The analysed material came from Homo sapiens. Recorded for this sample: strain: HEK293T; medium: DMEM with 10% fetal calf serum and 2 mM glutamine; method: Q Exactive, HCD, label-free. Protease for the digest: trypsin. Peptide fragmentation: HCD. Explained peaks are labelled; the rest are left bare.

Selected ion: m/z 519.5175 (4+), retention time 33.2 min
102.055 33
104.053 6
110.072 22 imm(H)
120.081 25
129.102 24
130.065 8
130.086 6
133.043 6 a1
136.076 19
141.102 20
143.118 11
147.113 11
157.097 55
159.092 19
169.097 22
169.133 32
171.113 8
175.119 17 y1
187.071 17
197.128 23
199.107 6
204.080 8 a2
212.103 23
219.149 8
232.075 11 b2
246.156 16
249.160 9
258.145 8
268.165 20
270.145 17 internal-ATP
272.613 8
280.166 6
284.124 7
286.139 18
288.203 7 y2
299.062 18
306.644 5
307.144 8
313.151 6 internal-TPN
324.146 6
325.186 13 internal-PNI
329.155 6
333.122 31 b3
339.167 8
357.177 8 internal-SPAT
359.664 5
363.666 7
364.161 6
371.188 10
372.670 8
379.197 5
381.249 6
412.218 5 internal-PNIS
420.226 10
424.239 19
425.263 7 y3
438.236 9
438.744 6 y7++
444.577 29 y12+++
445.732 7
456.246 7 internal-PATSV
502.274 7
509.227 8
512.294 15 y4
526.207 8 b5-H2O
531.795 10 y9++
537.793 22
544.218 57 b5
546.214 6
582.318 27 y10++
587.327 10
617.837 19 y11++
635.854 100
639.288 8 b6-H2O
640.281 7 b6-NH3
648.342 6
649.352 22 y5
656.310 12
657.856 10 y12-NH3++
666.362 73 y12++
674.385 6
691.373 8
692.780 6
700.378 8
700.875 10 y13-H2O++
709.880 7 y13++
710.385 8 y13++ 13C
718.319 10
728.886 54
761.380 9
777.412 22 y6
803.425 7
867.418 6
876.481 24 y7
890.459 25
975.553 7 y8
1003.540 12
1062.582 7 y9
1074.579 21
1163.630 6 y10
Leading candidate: C(cam)ATPNISPATSVVQHSHLR
ID confidence: secure, 99%
Next best: none
PTMs: carbamidomethylation on C1 | Formula: C87H143N29O28S | Theoretical neutral mass: 2074.0378 Da | Precursor mass error: +1.5 ppm | Intensity explained: 36% | Bonds covered: 16 of 18 | Protein match: BTB/POZ domain-containing protein KCTD3 (KCTD3, Q9Y597) | Protein positions: 606-624 | Species: Homo sapiens | Residues whose order the peaks leave open: C1-A2, P4-N5